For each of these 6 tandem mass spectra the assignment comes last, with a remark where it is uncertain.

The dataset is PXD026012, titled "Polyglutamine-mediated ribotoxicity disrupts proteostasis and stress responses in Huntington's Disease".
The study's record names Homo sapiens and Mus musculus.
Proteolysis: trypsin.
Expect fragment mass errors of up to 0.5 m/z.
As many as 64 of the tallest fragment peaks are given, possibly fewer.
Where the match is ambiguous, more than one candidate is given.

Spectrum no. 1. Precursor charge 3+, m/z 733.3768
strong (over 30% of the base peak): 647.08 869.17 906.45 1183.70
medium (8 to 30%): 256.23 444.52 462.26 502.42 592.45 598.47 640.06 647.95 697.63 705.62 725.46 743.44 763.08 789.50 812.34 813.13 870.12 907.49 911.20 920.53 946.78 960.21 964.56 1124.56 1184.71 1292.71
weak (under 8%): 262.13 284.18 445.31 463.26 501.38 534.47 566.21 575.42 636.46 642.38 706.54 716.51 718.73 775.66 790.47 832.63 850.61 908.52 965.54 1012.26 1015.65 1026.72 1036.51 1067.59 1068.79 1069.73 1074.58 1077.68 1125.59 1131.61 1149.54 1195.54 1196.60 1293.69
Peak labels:
y2+ +DK 262.13
y4+ +SI 462.26
y5+ +I 575.42
y7+ +DV 789.50
y8+ +M 920.53
y9+ +F 1067.59
y9++ 534.47
y10+ +G 1124.56
y11+ +A 1195.54
y11++ 598.47
y12+ +P 1292.71
y12++ 647.08
b5+ 642.38
b6+ +T 743.44
b7+ +Y 906.45
b8++ +P 502.42
b9+ +A 1074.58
b10+ +G 1131.61
b11++ +F 640.06
b12++ +M 705.62
b13++ +D 763.08
b14++ +V 812.34
b15++ +I 869.17
b18++ +SID 1026.72
b6-H2O+ 725.46
b17-H2O++ 960.21
y4+ 13C 463.26
y7+ 13C 790.47
b7+ 13C 907.49
y10+ 13C 1125.59
y11+ 13C 1196.60
y12+ 13C 1293.69
Peptide call: (+57.02)-VRTDITYPAGFMDVISIDK
Chance of being right: 55%
Could also be: VRTD(+57.02)ITYPAGFMDVISIDK, probability 10%
Measured neutral mass: 2197.109 Da

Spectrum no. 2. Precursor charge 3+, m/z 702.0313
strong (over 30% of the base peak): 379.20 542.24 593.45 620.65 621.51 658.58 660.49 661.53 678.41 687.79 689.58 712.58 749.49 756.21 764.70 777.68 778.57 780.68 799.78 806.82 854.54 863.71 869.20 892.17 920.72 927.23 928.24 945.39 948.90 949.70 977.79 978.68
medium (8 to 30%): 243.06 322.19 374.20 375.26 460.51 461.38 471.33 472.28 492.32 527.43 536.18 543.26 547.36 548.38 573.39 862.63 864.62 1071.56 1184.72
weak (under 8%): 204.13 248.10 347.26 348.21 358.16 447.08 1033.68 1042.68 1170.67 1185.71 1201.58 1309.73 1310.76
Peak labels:
y2+ +FR 322.19
y3+ +G 379.20
y4+ +L 492.32
y5+ +T 593.45
y7+ +GV 749.49
y8+ +K(+43.01) 920.72
y9+ +I 1033.68
y14+++ 548.38
y16++ +C(+57.02)S 945.39
b9+ 1071.56
b9++ 536.18
b10+ +I 1184.72
b11++ +K(+43.01) 678.41
b14++ +GVT 806.82
b15++ +L 863.71
b16++ +G 892.17
b9-H2O++ 527.43
a3+ 347.26
b10+ 13C 1185.71
Peptide call: TIC(+57.02)SHVQNMIK(+43.01)GVTLGFR
Chance of being right: 90%
Modifications: carbamidomethylation on C3 and carbamylation on K11
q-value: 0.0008
Measured neutral mass: 2103.072 Da
Order not fixed by the main ion series: T1-I2, C3-S4, H5-M9, G12-V13, F17-R18

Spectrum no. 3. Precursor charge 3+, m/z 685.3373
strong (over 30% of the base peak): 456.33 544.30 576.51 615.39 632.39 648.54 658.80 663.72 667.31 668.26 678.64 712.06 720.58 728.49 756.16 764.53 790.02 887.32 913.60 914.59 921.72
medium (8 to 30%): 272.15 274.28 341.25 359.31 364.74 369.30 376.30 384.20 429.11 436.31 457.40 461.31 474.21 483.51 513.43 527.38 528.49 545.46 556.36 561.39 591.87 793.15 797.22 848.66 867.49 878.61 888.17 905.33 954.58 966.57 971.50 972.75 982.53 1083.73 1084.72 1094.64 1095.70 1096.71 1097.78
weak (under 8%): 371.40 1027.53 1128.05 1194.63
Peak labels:
y3+ +N(-17.03)SR 359.31
y5+ +NA 544.30
y6+ +A 615.39
y7+ +I 728.49
y7++ 364.74
y9+ +NE 971.50
y14++ 764.53
b4+ 527.38
b8+ 982.53
b9+ +T 1083.73
b11++ +NE 663.72
b12++ +I 720.58
b13++ +A 756.16
b15++ +NA 848.66
y3-H2O+ 341.25
Peptide call: KVWLDPNETNEIANAN(-17.03)SR
Chance of being right: 50%
Could also be: KVWLDPNETNEIAN(-17.03)ANSR, probability 20%
Measured neutral mass: 2052.990 Da

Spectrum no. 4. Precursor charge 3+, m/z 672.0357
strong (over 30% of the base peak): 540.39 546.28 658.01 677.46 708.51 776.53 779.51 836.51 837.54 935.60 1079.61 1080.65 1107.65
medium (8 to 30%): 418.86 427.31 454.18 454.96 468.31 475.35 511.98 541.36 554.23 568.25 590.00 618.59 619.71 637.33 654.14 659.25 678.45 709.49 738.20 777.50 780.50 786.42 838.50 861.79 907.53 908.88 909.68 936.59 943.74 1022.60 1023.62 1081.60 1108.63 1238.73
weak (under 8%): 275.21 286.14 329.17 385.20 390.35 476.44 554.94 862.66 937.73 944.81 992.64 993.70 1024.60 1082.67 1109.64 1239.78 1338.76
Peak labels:
y2+ +KK 275.21
y4+ +TV 475.35
y5+ +A 546.28
y6+ +M 677.46
y7+ +V 776.53
y8+ +M 907.53
y9+ +D 1022.60
y9++ 511.98
y10+ +G 1079.61
y11++ +V 590.00
y12++ +G 618.59
y13++ +A 654.14
y15++ +PA 738.20
b3+ +(+43.01)-LNR 427.31
b5+ +LP 637.33
b6+ +A 708.51
b7+ +A 779.51
b7++ 390.35
b8+ +G 836.51
b8++ 418.86
b9+ +V 935.60
b9++ 468.31
b10+ +G 992.64
b11+ +D 1107.65
b11++ 554.23
b12+ +M 1238.73
b4+ or y10++ 540.39
y4+ 13C 476.44
y6+ 13C 678.45
b6+ 13C 709.49
y7+ 13C 777.50
b7+ 13C 780.50
b8+ 13C 837.54
b9+ 13C 936.59
y9+ 13C 1023.62
y10+ 13C 1080.65
b11+ 13C 1108.63
b12+ 13C 1239.78
Peptide call: (+43.01)-LNRLPAAGVGDMVMATVKK
Chance of being right: 85%
Modifications: carbamylation on the N-terminus
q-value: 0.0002
Measured neutral mass: 2013.085 Da
Order not fixed by the main ion series: L1-R3, T16-V17

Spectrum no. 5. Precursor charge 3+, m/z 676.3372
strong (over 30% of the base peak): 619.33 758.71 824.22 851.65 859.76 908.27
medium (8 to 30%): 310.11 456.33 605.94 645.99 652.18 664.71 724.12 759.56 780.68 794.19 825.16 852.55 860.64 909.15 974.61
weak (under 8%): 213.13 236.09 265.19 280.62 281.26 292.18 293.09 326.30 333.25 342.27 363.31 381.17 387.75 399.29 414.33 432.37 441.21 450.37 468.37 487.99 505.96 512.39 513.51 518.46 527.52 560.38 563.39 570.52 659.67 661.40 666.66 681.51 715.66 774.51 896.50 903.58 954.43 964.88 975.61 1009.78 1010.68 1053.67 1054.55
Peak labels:
y3+ +TGR 333.25
y4+ +V 432.37
y5+ +K 560.38
y7+ +VD 774.51
y8+ +E 903.58
y9+ +A 974.61
y9++ 487.99
y13++ 724.12
y14++ +I 780.68
y15++ +S 824.22
y16++ +A 859.76
y17+++ +H 619.33
b2+ +(+57.02)-DH 310.11
b3+ +A 381.17
b4+ +S 468.37
b8+ 954.43
b9++ +V 527.52
y4-H2O+ 414.33
y9+ 13C 975.61
Peptide call: (+57.02)-DHASIQMNVAEVDKVTGR
Chance of being right: 45%
Could also be: DH(+57.02)ASIQMNVAEVDKVTGR, probability 20%; D(+57.02)HASIQMNVAEVDKVTGR, probability 5%
Measured neutral mass: 2025.990 Da

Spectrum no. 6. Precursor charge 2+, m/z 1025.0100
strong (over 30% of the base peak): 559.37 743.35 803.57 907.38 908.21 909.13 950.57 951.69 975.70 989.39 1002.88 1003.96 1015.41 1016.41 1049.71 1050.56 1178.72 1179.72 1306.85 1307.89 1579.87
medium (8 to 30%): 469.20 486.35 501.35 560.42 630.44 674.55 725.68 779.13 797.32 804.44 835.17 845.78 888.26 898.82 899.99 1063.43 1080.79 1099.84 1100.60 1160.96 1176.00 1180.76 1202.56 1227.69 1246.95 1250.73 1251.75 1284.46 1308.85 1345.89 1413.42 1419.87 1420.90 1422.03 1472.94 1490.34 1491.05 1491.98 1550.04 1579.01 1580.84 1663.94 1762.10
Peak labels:
y5+ 559.37
y6+ +D 674.55
y7+ +E 803.57
y8+ +F 950.57
y9+ +V 1049.71
y10+ +E 1178.72
y11+ +K 1306.85
y12+ +L 1419.87
y14+ +DE 1663.94
b4+ 501.35
b5+ +E 630.44
b9+ 1099.84
b15+ 1762.10
b12-H2O+ 1472.94
prec-H2O++ 1016.41
y5+ 13C 560.42
y7+ 13C 804.44
y8+ 13C 951.69
y9+ 13C 1050.56
y10+ 13C 1179.72
y11+ 13C 1307.89
y12+ 13C 1420.90
Peptide call: (+57.02)-VTQDELKEVFEDAAEIR
Chance of being right: 30%
Could also be: VTQD(+57.02)ELKEVFEDAAEIR, probability 15%
Measured neutral mass: 2048.005 Da